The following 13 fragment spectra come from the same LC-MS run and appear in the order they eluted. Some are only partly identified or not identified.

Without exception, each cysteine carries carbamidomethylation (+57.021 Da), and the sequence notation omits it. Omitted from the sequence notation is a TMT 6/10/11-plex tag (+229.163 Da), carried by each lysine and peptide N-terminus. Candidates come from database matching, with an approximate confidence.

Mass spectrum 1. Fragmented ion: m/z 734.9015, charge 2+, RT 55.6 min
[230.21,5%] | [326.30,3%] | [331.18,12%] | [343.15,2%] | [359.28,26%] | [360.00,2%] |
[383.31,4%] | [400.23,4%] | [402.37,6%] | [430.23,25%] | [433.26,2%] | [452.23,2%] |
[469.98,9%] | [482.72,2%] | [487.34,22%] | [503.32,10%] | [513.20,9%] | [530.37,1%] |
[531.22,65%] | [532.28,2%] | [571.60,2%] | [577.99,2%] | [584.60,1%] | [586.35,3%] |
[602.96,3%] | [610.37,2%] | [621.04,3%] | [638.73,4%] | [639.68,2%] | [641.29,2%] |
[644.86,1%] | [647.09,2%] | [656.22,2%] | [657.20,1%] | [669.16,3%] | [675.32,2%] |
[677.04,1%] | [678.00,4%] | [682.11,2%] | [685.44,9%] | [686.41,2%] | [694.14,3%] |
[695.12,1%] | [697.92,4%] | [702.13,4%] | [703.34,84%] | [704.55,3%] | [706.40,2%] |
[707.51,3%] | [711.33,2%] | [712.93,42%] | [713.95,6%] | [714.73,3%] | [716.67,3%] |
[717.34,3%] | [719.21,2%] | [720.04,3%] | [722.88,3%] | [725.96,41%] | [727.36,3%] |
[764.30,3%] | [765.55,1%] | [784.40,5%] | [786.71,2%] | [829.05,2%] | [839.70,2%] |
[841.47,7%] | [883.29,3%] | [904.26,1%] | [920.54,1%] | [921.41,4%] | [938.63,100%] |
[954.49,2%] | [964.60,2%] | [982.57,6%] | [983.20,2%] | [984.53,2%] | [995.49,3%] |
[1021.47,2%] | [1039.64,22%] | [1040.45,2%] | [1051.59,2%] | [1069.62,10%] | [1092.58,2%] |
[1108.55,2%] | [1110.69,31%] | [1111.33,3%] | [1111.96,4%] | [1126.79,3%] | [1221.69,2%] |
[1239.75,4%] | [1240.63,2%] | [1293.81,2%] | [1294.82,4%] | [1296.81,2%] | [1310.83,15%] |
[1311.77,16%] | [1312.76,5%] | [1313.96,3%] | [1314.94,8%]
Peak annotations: 938.63 y10, 531.22 b3, 725.96 p-H2O^2, 1110.69 y12, 359.28 b1, 430.23 b2, 487.34 y5, 1039.64 y11, 331.18 a1, 503.32 a3, 1069.62 b9, 469.98 y10^2, 685.44 b5, 513.20 b3-H2O, 841.47 y9, 982.57 b8, 402.37 a2, 784.40 y8, 1294.82 b12, 400.23 y4, 383.31 y4-NH3, 586.35 y6, 1126.79 b10, 326.30 y3-NH3, 686.41 b5 13C, 532.28 b3 13C, 964.60 b8-H2O, 1040.45 y11 13C
Interpretation: Q(+0.98)ATPGPTVSGPAR (near certain, 99%)
Monoisotopic mass: 1467.7884 Da
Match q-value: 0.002

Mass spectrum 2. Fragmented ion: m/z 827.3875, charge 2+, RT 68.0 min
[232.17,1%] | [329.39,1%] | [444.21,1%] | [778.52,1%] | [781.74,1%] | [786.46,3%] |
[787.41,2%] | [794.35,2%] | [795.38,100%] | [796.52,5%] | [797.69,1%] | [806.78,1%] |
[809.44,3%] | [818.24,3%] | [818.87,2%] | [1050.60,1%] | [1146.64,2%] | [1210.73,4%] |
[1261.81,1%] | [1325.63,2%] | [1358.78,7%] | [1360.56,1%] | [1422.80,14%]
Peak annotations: 1422.80 b11, 1210.73 b9, 818.24 p-H2O^2, 1325.63 y12, 444.21 y4, 232.17 y2, 1050.60 b8
Interpretation: VGGQAM(+15.99)NFCPN(+0.98)GR (likely, 75%)

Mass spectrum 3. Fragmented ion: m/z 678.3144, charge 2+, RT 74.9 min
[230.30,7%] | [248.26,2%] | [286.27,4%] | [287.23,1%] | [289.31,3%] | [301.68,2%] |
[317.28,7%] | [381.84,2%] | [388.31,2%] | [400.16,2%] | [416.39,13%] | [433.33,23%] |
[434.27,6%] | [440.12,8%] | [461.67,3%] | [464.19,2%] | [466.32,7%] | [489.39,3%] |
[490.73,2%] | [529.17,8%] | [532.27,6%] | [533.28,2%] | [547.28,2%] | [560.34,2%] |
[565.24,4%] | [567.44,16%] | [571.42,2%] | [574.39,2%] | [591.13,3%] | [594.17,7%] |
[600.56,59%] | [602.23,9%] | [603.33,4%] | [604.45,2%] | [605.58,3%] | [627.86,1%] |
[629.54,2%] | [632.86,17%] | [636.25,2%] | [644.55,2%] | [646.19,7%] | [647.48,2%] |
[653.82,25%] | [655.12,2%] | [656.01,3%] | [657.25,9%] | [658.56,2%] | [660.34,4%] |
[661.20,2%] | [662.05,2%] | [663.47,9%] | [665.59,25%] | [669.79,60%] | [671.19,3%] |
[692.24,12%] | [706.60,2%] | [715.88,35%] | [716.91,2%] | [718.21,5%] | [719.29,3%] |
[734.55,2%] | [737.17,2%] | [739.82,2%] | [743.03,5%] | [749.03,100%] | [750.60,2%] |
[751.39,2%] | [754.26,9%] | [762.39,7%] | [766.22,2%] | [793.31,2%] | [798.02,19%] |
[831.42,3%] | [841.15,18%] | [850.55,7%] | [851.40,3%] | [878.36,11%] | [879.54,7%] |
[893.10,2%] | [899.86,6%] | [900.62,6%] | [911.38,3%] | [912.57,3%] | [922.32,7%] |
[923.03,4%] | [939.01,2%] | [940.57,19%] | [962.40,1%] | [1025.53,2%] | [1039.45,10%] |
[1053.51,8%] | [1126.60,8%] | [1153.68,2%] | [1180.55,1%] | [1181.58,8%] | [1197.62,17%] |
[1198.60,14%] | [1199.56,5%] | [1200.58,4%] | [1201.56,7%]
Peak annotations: 940.57 y6, 416.39 b2, 1039.45 y7, 602.23 b3, 754.26 y5, 1181.58 b7, 1053.51 b6, 762.39 b4, 317.28 b1, 594.17 y4, 286.27 y2-NH3, 603.33 b3 13C, 289.31 a1, 574.39 a3, 388.31 a2
Interpretation: SVWCCMQR (near certain, 99%)
Monoisotopic mass: 1354.6147 Da
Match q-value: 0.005

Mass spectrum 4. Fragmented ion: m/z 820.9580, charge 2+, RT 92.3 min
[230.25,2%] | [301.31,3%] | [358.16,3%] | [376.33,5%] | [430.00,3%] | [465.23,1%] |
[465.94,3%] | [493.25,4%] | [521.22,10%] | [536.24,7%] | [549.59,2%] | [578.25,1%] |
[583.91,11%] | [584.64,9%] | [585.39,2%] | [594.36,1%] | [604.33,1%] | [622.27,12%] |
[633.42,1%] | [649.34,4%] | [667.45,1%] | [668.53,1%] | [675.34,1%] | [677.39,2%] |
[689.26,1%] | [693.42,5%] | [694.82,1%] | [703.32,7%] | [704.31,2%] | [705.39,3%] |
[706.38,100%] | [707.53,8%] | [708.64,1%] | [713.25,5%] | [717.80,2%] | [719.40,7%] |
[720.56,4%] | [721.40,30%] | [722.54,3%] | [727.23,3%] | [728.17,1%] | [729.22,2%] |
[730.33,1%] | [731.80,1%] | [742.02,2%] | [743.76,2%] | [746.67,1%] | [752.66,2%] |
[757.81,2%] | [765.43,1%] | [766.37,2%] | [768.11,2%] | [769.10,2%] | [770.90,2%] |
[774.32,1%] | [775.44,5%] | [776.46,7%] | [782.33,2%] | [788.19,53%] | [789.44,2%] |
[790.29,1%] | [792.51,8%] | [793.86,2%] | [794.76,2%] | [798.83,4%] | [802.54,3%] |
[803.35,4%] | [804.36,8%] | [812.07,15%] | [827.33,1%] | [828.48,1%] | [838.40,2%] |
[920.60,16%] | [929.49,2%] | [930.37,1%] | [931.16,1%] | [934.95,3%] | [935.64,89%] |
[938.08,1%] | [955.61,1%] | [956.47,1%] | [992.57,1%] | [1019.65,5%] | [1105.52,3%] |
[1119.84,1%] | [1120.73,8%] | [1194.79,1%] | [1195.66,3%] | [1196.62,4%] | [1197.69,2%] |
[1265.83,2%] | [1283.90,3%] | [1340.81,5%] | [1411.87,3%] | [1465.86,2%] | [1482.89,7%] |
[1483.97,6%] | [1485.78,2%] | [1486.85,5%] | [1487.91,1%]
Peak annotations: 706.38 y4, 935.64 b7, 721.40 b5, 920.60 y6, 812.07 p-H2O^2, 622.27 b4, 521.22 b3, 1120.73 y8, 792.51 a6, 804.36 y5-NH3, 707.53 y4 13C, 536.24 y2, 703.32 b5-H2O, 693.42 a5, 1340.81 y10, 1019.65 y7, 376.33 y1, 493.25 a3, 649.34 y3, 722.54 b5 13C, 802.54 b6-H2O, 1283.90 y9, 1105.52 b9, 301.31 b1, 704.31 b5-H2O 13C
Interpretation: AGYTVVN(+0.98)GLCK (near certain, 99%)
Monoisotopic mass: 1639.9009 Da
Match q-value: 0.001

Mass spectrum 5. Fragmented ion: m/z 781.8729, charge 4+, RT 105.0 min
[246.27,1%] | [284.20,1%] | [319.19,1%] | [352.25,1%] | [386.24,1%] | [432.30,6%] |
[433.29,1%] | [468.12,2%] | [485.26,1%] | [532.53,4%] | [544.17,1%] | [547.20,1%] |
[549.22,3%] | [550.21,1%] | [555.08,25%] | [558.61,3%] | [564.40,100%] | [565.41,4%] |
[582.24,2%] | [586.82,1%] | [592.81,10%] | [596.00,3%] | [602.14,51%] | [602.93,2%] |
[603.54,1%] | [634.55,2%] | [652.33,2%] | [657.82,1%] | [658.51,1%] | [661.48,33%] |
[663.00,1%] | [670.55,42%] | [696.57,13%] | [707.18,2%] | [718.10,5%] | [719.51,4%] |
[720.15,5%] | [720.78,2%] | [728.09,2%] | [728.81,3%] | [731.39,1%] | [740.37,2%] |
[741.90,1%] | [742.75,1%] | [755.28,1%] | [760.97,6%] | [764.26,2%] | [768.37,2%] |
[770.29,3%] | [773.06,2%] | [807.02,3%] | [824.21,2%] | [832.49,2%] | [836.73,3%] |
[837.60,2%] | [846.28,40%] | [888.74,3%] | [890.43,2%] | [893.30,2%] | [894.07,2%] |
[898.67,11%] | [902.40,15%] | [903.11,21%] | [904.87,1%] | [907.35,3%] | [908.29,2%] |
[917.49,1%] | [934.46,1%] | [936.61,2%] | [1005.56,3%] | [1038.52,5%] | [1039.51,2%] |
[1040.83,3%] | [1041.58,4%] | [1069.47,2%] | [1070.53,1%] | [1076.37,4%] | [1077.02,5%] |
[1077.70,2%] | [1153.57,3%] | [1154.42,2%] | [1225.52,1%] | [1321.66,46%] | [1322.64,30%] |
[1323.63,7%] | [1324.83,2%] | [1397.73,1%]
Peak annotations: none
Interpretation: unknown

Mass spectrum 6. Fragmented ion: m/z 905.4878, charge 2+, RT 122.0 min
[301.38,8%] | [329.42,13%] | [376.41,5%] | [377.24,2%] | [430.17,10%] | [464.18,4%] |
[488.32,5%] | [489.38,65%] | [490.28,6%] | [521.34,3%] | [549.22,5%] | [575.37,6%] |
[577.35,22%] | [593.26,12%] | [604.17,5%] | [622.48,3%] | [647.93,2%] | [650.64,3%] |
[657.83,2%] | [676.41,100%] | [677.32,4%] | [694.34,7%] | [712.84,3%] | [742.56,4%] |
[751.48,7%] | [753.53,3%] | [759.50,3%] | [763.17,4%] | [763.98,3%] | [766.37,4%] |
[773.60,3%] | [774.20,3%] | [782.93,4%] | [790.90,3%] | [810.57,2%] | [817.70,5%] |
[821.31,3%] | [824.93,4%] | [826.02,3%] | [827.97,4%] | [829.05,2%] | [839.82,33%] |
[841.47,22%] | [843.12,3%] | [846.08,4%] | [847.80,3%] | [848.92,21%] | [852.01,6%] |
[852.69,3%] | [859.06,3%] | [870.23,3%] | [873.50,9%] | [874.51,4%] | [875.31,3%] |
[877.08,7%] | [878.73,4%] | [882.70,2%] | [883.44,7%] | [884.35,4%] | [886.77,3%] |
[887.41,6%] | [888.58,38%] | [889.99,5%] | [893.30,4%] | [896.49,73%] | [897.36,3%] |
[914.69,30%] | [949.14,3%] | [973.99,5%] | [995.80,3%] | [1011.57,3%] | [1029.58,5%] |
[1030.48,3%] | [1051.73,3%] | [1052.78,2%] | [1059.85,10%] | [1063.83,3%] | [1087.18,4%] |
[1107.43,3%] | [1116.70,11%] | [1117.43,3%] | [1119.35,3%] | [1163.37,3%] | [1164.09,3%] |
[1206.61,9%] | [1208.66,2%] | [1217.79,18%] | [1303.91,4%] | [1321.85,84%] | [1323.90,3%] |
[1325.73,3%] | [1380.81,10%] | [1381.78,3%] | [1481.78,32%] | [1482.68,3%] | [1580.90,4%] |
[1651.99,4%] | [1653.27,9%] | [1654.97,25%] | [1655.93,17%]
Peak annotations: 676.41 b4-H2O, 1321.85 b9, 489.38 y2, 839.82 b10^2, 1481.78 y10, 914.69 y5, 1217.79 y8, 329.42 b1, 593.26 b3, 1116.70 y7, 430.17 b2, 1380.81 y9, 1059.85 b7, 1206.61 b8, 301.38 a1, 694.34 b4, 751.48 y4, 575.37 b3-H2O, 490.28 y2 13C, 1029.58 y6, 677.32 b4-H2O 13C, 1482.68 y10 13C, 1381.78 y9 13C, 1030.48 y6 13C, 1011.57 y6-H2O
Interpretation: VTYTSDYFDKL (near certain, 99%)
Monoisotopic mass: 1808.9602 Da
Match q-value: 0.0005
Peptide ends: one end was not made by the enzyme

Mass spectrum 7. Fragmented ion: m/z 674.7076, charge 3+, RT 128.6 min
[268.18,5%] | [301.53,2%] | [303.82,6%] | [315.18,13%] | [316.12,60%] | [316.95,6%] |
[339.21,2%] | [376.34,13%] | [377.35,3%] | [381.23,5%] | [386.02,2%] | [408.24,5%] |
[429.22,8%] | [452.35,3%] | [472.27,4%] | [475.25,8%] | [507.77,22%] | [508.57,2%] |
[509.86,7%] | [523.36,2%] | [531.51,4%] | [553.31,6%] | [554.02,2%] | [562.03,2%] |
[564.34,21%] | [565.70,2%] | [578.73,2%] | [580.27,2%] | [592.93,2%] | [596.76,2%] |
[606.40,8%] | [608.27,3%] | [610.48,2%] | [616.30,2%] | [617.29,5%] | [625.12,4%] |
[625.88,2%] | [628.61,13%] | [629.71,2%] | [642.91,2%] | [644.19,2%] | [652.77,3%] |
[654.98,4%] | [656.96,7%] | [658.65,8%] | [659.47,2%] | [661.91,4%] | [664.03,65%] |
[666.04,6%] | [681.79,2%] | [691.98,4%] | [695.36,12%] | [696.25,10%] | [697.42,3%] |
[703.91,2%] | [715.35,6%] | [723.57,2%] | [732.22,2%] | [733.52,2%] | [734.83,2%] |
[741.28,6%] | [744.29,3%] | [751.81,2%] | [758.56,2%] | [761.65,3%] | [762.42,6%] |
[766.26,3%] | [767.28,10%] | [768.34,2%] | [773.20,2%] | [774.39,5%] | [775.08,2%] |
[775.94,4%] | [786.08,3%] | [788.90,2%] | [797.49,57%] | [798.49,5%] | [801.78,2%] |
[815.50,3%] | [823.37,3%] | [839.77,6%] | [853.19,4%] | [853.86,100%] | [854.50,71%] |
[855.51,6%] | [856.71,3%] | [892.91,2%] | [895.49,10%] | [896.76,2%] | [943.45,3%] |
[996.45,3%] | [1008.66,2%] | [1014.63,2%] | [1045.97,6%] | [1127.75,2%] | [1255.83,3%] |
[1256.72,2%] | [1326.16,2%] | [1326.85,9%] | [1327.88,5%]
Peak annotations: 853.86 b16^2, 664.03 b12^2, 316.12 y3, 797.49 b15^2, 507.77 b9^2, 564.34 b10^2, 628.61 b11^2, 695.36 y14-H2O^2, 895.49 y9, 767.28 y8, 1326.85 b12, 429.22 y4, 1327.88 b12 13C, 1255.83 b11, 943.45 b8, 744.29 b6, 815.50 b7, 1127.75 b10, 768.34 y8 13C, 1256.72 b11 13C
Interpretation: AAATAEAQALQAPVAIPAQ(+0.98) (likely, 70%); AAATAEAQALQ(+0.98)APVAIPAQ (long shot, 20%)
The peaks do not settle the modification site.

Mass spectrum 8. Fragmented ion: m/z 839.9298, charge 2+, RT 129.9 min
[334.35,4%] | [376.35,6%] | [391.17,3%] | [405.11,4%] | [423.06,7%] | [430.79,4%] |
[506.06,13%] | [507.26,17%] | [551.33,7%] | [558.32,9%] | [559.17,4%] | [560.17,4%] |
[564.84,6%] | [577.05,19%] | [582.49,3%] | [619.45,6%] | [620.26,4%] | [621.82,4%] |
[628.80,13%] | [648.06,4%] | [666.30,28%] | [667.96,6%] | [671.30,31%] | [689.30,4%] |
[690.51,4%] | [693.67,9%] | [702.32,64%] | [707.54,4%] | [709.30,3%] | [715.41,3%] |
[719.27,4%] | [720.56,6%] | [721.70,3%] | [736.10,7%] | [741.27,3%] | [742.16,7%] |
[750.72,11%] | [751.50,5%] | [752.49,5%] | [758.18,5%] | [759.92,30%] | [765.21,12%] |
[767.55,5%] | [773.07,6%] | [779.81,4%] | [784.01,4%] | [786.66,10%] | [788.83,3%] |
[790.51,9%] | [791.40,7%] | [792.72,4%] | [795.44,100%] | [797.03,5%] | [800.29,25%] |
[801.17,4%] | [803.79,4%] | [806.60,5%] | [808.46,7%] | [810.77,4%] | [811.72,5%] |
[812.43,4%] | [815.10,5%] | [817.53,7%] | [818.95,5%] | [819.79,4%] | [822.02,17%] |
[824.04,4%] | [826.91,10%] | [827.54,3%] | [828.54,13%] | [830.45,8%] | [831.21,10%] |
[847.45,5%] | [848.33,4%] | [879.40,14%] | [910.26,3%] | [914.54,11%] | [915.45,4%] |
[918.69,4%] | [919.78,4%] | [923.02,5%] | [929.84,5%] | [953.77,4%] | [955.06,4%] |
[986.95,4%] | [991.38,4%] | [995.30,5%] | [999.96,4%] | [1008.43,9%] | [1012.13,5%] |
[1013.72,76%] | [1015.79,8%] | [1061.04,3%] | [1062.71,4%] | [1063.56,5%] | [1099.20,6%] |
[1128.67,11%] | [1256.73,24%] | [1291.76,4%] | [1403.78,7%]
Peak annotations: 1013.72 b8, 671.30 b5, 666.30 y6, 1256.73 b10, 879.40 y8, 765.21 y7, 914.54 b7, 1128.67 b9, 831.21 p-H2O^2, 558.32 b4, 1008.43 y9, 551.33 y5, 1403.78 b11, 991.38 y9-NH3, 559.17 b4 13C, 915.45 b7 13C
Interpretation: SAGLIENVDQFDAA (near certain, 99%)
Monoisotopic mass: 1677.8413 Da
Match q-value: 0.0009
Peptide ends: one end was not made by the enzyme

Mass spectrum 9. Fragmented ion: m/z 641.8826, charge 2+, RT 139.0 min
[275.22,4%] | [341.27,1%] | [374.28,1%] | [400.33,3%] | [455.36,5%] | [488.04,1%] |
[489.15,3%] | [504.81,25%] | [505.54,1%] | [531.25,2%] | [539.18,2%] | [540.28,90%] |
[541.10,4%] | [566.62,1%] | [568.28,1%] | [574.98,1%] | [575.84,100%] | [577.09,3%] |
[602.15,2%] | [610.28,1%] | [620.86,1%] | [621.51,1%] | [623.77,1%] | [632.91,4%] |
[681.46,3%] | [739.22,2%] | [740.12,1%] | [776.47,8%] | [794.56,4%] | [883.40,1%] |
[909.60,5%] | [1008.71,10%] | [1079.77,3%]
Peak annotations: 540.28 a4, 1008.71 b8, 776.47 b6-H2O, 909.60 b7, 275.22 y3, 794.56 b6, 632.91 p-H2O^2, 1079.77 b9, 681.46 b5, 489.15 y5, 400.33 b2, 374.28 y4
Interpretation: AVPAILDVAAN (very likely, 90%)
Monoisotopic mass: 1281.7495 Da
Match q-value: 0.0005
Peptide ends: one end was not made by the enzyme

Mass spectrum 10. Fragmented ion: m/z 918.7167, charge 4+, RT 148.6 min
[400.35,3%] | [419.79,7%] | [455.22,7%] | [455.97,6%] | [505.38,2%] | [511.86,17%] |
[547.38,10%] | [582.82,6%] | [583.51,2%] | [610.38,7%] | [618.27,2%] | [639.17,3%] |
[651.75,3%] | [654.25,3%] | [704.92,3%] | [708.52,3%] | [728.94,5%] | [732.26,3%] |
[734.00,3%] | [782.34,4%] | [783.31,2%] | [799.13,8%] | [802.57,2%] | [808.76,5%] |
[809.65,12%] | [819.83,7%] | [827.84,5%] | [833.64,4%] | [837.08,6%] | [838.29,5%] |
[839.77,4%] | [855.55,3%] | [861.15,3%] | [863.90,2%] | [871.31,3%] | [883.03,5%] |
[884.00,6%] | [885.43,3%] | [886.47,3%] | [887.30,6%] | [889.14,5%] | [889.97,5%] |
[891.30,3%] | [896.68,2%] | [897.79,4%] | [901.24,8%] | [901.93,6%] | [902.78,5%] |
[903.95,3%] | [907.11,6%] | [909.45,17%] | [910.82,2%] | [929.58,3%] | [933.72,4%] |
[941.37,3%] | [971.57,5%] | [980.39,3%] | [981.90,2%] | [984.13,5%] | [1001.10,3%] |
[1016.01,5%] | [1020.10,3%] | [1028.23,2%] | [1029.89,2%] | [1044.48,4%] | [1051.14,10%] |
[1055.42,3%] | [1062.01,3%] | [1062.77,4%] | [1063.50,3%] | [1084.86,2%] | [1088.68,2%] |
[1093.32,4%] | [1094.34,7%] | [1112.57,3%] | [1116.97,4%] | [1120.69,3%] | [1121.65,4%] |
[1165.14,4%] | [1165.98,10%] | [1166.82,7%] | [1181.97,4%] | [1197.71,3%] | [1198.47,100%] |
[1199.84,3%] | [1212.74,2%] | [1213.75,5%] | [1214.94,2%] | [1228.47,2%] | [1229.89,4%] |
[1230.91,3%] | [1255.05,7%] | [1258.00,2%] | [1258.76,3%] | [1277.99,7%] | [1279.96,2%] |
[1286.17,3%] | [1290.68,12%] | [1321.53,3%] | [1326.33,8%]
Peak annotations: 1198.47 y17^2, 511.86 b8^2, 909.45 b7, 547.38 b9^2, 799.13 y17^3, 610.38 b4, 400.35 b2
Interpretation: GIPLLDAIAAIPIPHEEEM(+15.99)HGPECCWNK (near certain, 98%)
Monoisotopic mass: 3670.8352 Da
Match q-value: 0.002
Peptide ends: one end was not made by the enzyme

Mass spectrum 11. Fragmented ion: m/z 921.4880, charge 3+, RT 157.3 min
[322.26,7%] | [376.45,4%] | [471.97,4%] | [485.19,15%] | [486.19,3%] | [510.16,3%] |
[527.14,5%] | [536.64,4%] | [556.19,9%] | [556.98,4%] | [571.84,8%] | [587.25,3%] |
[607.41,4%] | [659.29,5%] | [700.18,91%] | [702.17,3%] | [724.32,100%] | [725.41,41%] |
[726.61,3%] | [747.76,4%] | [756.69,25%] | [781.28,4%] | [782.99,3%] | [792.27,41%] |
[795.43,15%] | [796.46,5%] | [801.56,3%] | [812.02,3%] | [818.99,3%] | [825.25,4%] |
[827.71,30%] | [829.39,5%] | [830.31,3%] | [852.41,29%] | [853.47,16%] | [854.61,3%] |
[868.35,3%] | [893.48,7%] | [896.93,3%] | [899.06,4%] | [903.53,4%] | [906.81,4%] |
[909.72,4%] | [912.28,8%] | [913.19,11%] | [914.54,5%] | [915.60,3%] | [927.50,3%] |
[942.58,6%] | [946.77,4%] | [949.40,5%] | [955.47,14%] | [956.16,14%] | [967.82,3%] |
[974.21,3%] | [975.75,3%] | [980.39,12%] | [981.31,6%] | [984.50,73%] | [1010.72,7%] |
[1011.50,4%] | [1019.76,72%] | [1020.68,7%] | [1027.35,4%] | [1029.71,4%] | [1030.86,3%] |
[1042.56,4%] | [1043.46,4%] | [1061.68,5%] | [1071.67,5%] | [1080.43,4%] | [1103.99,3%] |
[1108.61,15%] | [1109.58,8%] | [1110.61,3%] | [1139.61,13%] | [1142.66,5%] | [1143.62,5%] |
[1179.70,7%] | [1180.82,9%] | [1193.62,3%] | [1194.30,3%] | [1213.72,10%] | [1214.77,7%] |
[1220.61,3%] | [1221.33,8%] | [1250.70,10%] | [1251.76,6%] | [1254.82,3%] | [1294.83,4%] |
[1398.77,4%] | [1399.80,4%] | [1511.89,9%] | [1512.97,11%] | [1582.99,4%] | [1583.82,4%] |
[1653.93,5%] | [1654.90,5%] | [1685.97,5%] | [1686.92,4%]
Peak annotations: 724.32 y6, 700.18 b13^2, 984.50 b19^2, 1019.76 b20^2, 725.41 y6 13C, 792.27 b15^2, 827.71 b16^2, 852.41 y8, 756.69 b14^2, 853.47 y8 13C, 1108.61 y10, 795.43 y7, 485.19 y3, 955.47 b18^2, 980.39 y9, 1512.97 b14 13C, 1213.72 b11, 1250.70 y12, 556.19 y4, 1511.89 b14, 571.84 b10^2, 1109.58 y10 13C, 1214.77 b11 13C, 322.26 y2, 1179.70 y11, 1251.76 y12 13C, 942.58 b8, 981.31 y9 13C, 1142.66 b10, 796.46 y7 13C, 1654.90 b16 13C, 1071.67 b9, 829.39 b7, 1653.93 b16, 659.29 b5, 1399.80 b13 13C, 1582.99 b15, 1398.77 b13, 1583.82 b15 13C, 486.19 y3 13C, 830.31 b7 13C
Interpretation: GATAEGLLEAANALAAQQGAPAAYFR with an M+1 precursor (toss-up, 60%); GATAEGLLEAAN(+0.98)ALAAQQGAPAAYFR (long shot, 35%)
Deamidation and a 13C precursor both add about 1 Da.

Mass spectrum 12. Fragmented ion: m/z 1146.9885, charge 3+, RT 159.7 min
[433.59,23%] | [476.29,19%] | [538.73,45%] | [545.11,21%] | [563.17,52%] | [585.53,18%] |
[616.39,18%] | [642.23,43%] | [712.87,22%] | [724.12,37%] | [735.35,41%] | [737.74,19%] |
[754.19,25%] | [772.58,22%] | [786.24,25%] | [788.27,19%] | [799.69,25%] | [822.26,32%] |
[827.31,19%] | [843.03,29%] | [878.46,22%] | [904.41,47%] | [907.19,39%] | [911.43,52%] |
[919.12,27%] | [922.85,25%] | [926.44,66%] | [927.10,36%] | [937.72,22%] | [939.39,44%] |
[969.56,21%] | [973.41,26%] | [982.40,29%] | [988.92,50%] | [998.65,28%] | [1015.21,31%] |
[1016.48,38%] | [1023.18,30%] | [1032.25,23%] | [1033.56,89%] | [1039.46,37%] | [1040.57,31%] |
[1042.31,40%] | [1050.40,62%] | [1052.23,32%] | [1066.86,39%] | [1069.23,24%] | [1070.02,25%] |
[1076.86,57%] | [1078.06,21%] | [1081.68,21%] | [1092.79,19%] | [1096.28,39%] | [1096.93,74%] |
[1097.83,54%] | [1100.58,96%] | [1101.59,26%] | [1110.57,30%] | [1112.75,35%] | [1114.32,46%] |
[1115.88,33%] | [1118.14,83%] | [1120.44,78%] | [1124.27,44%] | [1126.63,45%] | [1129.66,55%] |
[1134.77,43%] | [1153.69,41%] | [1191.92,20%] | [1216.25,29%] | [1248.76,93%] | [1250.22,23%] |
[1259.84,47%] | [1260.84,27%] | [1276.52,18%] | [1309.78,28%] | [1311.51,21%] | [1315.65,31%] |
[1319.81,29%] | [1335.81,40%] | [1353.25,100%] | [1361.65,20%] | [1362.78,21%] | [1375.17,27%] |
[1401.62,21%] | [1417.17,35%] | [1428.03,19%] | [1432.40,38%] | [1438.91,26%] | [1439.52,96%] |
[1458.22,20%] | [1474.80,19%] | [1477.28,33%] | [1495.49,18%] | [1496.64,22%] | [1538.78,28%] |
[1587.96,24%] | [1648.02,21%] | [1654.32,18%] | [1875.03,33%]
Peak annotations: 1353.25 y21^2, 1100.58 y8, 926.44 y13^2, 563.17 b3, 904.41 y6, 735.35 b5, 1153.69 y17^2, 1096.28 y16^2, 1039.46 y15^2, 822.26 b6, 843.03 b14^2, 1309.78 y20^2, 1438.91 y23^2, 1101.59 y8 13C, 878.46 b15^2, 1496.64 y24^2, 545.11 b3-H2O, 1362.78 b11 13C, 1361.65 b11
Interpretation: AFDGDSTPIDLPEPAIIKPVALWTGK (near certain, 99%)
Monoisotopic mass: 3437.9419 Da
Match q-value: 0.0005
Peptide ends: one end was not made by the enzyme

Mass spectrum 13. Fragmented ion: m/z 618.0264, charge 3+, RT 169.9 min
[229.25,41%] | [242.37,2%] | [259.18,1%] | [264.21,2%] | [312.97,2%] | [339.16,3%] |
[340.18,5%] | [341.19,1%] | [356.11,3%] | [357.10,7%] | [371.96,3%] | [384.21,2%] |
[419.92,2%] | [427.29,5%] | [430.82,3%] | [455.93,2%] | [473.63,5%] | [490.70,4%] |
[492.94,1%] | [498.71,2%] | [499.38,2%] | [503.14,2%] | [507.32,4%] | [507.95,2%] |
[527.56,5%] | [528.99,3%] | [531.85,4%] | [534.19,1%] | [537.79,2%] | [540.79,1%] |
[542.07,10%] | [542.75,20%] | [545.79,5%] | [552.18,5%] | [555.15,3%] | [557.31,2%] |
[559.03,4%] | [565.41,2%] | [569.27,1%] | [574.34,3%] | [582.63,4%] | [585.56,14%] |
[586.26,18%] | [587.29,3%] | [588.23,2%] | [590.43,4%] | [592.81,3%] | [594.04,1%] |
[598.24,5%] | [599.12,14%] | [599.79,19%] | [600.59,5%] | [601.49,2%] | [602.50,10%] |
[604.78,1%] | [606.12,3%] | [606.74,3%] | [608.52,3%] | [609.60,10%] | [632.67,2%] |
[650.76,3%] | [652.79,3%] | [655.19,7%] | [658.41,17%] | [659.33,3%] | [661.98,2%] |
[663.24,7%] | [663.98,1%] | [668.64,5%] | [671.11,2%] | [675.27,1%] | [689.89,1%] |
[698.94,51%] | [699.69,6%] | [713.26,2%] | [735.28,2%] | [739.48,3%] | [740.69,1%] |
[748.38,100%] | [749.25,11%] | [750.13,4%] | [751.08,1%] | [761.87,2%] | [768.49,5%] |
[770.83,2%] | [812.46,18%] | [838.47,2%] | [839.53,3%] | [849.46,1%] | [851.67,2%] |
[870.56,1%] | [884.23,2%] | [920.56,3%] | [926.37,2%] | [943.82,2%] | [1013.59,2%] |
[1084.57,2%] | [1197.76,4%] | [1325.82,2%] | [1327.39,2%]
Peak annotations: 748.38 b12^2, 698.94 b11^2, 229.25 y2, 542.75 b8^2, 599.79 b9^2, 812.46 b13^2, 658.41 b4, 357.10 y3, 340.18 y3-NH3, 768.49 y7, 1197.76 b9, 507.32 b7^2, 659.33 b4 13C, 339.16 y3-H2O, 839.53 y8, 1013.59 b7
Interpretation: TLLTPEEALQAVQPL (very likely, 90%)
Monoisotopic mass: 1851.0556 Da
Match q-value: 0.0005
Peptide ends: one end was not made by the enzyme

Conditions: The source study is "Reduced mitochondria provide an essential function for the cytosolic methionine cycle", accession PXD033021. The sample was taken from Paratrimastix pyriformis. The study maps the subcellular proteome of the free-living anaerobic flagellate Paratrimastix pyriformis, which has reduced mitochondria, using LOPIT. Differential centrifugation fractions were TMT-labelled, pooled into one multiplex and split into high-pH reversed-phase fractions, to assign proteins to organelles including those of one-carbon folate metabolism. Conditions of this sample: material: cells; tmt channels: differential centrifugation subcellular fractions (LOPIT). The enzyme used for digestion was trypsin. Acquired on Orbitrap Fusion with CID. Fragment m/z values are accurate only to about 0.5.